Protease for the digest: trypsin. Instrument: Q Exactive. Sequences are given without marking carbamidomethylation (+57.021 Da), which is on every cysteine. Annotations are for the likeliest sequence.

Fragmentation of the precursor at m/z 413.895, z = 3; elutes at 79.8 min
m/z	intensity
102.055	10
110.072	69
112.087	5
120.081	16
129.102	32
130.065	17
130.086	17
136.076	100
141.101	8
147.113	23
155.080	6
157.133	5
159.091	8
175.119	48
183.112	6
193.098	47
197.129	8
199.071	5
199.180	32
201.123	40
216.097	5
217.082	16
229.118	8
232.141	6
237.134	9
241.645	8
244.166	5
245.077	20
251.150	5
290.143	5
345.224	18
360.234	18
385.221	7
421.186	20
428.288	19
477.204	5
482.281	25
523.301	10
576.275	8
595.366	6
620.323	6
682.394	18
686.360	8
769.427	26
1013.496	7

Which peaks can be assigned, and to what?
175.119 → y1
232.141 → y2
345.224 → y3
482.281 → y4
241.645 → y4 2+
595.366 → y5
682.394 → y6
769.427 → y7
385.221 → y7 2+
1013.496 → y9
199.180 → a2
102.055 → Imm-E
110.072 → Imm-H
112.087 → Imm-R-NH3

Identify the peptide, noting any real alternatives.
1. IIDESSLHLGR [0.99]

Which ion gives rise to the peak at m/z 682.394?
The peak at m/z 682.394 comes from y6, that is, the last 6 residues (SLHLGR), charge 1+.

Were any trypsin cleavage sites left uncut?
Missed sites: 0.

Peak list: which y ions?
y1, y2, y3, y4, y5, y6, y7 and y9.